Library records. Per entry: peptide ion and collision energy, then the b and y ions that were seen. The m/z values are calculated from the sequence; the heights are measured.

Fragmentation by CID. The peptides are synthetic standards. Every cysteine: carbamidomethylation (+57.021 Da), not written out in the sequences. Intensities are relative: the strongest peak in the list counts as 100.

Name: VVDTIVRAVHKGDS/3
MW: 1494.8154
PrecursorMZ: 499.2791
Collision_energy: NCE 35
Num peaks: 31
199.1441 9 b_2
221.0768 1 y_2
272.1297 1 y_5²⁺
314.1711 2 b_3
321.6639 1 y_6²⁺
357.1825 1 y_7²⁺
392.2398 1 b_7²⁺
406.1932 1 y_4
415.2187 1 b_4
427.7584 2 b_8²⁺
435.2330 1 y_8²⁺
477.2926 2 b_9²⁺
484.7672 7 y_9²⁺
528.3028 1 b_5
541.3093 3 y_10²⁺
543.2521 4 y_5
545.8220 1 b_10²⁺
591.8331 13 y_11²⁺
609.8695 1 b_11²⁺
627.3712 1 b_6
638.3802 1 b_12²⁺
642.3206 1 y_6
649.3466 100 y_12²⁺
695.8937 1 b_13²⁺
698.8808 20 y_13²⁺
713.3577 1 y_7
783.4723 1 b_7
854.5094 1 b_8
869.4588 1 y_8
953.5778 1 b_9
968.5272 1 y_9

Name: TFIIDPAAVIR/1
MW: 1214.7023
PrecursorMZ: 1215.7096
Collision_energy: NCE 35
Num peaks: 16
362.2074 1 b_3
387.2714 1 y_3
458.3085 1 y_4
475.2915 1 b_4
529.3456 1 y_5
590.3184 1 b_5
626.3984 100 y_6
687.3712 1 b_6
741.4254 1 y_7
758.4083 1 b_7
829.4454 1 b_8
854.5094 1 y_8
928.5139 2 b_9
967.5935 1 y_9
1041.5979 1 b_10
1114.6619 1 y_10

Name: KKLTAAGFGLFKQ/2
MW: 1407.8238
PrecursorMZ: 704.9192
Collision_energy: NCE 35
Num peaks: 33
257.1972 3 b_2
275.1714 5 y_2
307.2052 1 b_6²⁺
370.2105 4 y_6²⁺
370.2813 4 b_3
409.2502 1 b_8²⁺
422.2398 5 y_3
434.2398 1 y_8²⁺
437.7609 1 b_9²⁺
471.3289 3 b_4
494.3029 3 b_10²⁺
520.2822 1 y_10²⁺
535.3239 1 y_4
542.3661 7 b_5
567.8372 12 b_11²⁺
576.8242 1 y_11²⁺
592.3453 7 y_5
613.4032 11 b_6
631.8846 100 b_12²⁺
640.8717 46 y_12²⁺
670.4246 4 b_7
739.4138 4 y_6
796.4352 15 y_7
817.4930 11 b_8
867.4723 14 y_8
874.5145 4 b_9
938.5094 11 y_9
987.5986 26 b_10
1039.5571 18 y_10
1134.6670 44 b_11
1152.6411 25 y_11
1262.7620 10 b_12
1280.7361 4 y_12

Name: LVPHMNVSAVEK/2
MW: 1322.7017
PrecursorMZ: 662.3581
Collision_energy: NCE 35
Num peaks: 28
213.1598 1 b_2
276.1554 1 y_2
310.2125 1 b_3
346.6811 1 b_6²⁺
375.2238 1 y_3
396.2153 1 b_7²⁺
446.2609 1 y_4
447.2714 1 b_4
475.2498 1 b_9²⁺
507.7555 1 y_9²⁺
524.7841 1 b_10²⁺
533.2930 1 y_5
556.2819 100 y_10²⁺
578.3119 1 b_5
589.3054 1 b_11²⁺
605.8161 1 y_11²⁺
632.3614 1 y_6
692.3549 1 b_6
746.4043 1 y_7
791.4233 1 b_7
877.4448 3 y_8
878.4553 1 b_8
949.4924 1 b_9
1014.5037 1 y_9
1048.5608 1 b_10
1111.5564 4 y_10
1177.6034 1 b_11
1210.6249 1 y_11

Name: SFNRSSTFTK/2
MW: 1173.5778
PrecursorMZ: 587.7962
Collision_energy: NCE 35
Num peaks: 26
235.1077 4 b_2
248.1605 29 y_2
292.1579 1 y_5²⁺
296.6455 1 b_5²⁺
335.6740 1 y_6²⁺
340.1616 1 b_6²⁺
349.1506 1 b_3
390.6854 1 b_7²⁺
395.2289 17 y_3
413.7245 2 y_7²⁺
464.2196 2 b_8²⁺
470.7460 10 y_8²⁺
496.2766 15 y_4
505.2518 22 b_4
514.7434 15 b_9²⁺
544.2802 10 y_9²⁺
583.3086 1 y_5
592.2838 4 b_5
670.3406 17 y_6
679.3158 16 b_6
780.3635 38 b_7
826.4418 4 y_7
927.4319 100 b_8
940.4847 13 y_8
1028.4796 81 b_9
1087.5531 1 y_9

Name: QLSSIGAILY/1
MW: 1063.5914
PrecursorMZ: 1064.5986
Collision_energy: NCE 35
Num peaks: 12
329.1819 1 b_3
416.2140 3 b_4
479.2864 1 y_4
529.2980 15 b_5
536.3079 6 y_5
586.3195 1 b_6
649.3920 19 y_6
657.3566 15 b_7
736.4240 6 y_7
770.4407 43 b_8
823.4560 5 y_8
883.5247 100 b_9

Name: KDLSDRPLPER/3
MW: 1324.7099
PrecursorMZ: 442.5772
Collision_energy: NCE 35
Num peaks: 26
175.1190 3 y_1
201.1108 1 y_3²⁺
222.6263 1 b_4²⁺
244.1292 1 b_2
304.1616 1 y_2
306.1792 1 y_5²⁺
357.2133 1 b_3
358.1903 3 b_6²⁺
384.2298 10 y_6²⁺
401.2143 2 y_3
406.7167 1 b_7²⁺
441.7432 1 y_7²⁺
463.2587 1 b_8²⁺
485.2592 7 y_8²⁺
514.2984 1 y_4
541.8013 22 y_9²⁺
559.2722 2 b_5
576.3064 5 b_10²⁺
599.3148 100 y_10²⁺
611.3511 5 y_5
715.3734 1 b_6
767.4523 1 y_6
812.4261 1 b_7
882.4792 1 y_7
925.5101 1 b_8
1022.5629 1 b_9

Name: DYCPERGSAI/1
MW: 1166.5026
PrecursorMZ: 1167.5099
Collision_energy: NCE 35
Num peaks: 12
439.1282 1 b_3
503.2936 4 y_5
536.1810 1 b_4
632.3362 1 y_6
665.2236 1 b_5
729.3890 4 y_7
821.3246 5 b_6
878.3461 1 b_7
889.4196 2 y_8
965.3782 1 b_8
1036.4153 3 b_9
1052.4829 100 y_9

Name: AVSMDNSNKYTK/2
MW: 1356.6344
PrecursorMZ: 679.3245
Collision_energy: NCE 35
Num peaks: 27
248.1605 3 y_2
258.1448 3 b_3
389.1853 1 b_4
411.2238 8 y_3
427.7220 3 y_7²⁺
474.2162 1 b_9²⁺
485.2354 5 y_8²⁺
504.2122 3 b_5
539.3188 3 y_4
550.7557 12 y_9²⁺
555.7479 1 b_10²⁺
594.2717 100 y_10²⁺
606.2717 2 b_11²⁺
618.2552 1 b_6
643.8059 10 y_11²⁺
653.3617 5 y_5
705.2872 1 b_7
740.3937 6 y_6
819.3301 1 b_8
854.4366 19 y_7
947.4251 3 b_9
969.4636 18 y_8
1100.5040 6 y_9
1110.4884 8 b_10
1187.5361 21 y_10
1211.5361 7 b_11
1286.6045 1 y_11

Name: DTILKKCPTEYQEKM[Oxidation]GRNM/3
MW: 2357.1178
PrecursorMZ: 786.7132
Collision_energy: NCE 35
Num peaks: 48
239.1156 1 y_4²⁺
264.1013 1 y_2
286.1761 1 b_5²⁺
330.1660 17 b_3
350.2236 1 b_6²⁺
376.6807 4 y_6²⁺
420.2024 1 y_3
430.2390 2 b_7²⁺
441.2020 2 y_7²⁺
443.2500 11 b_4
477.2238 13 y_4
505.2313 3 y_8²⁺
529.2892 2 b_9²⁺
571.3450 6 b_5
586.7630 24 y_9²⁺
593.8105 5 b_10²⁺
624.2592 16 y_5
651.2843 6 y_10²⁺
675.3421 4 b_11²⁺
699.4399 42 b_6
701.8081 10 y_11²⁺
739.3714 8 b_12²⁺
750.3345 43 y_12²⁺
752.3542 20 y_6
803.8927 9 b_13²⁺
830.3499 55 y_13²⁺
859.4706 9 b_7
867.9402 24 b_14²⁺
881.3968 16 y_7
894.3973 100 y_14²⁺
941.4579 7 b_15²⁺
956.5234 2 b_8
958.4448 65 y_15²⁺
1009.4554 9 y_8
1014.9868 40 y_16²⁺
1048.0192 3 b_17²⁺
1057.5710 4 b_9
1071.5288 9 y_17²⁺
1105.0406 2 b_18²⁺
1172.5187 8 y_9
1186.6136 12 b_10
1301.5613 2 y_10
1349.6770 2 b_11
1477.7356 1 b_12
1499.6617 2 y_12
1606.7781 1 b_13
1659.6924 1 y_13
1734.8730 1 b_14

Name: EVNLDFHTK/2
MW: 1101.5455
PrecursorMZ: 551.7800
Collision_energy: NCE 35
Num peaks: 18
229.1183 13 b_2
248.1605 17 y_2
324.1610 1 y_5²⁺
343.1612 19 b_3
385.2194 14 y_3
437.7245 70 y_7²⁺
456.2453 9 b_4
478.7273 4 b_8²⁺
487.2587 43 y_8²⁺
532.2878 40 y_4
571.2722 7 b_5
647.3148 100 y_5
718.3406 4 b_6
760.3988 37 y_6
855.3995 18 b_7
874.4418 95 y_7
956.4472 9 b_8
973.5101 1 y_8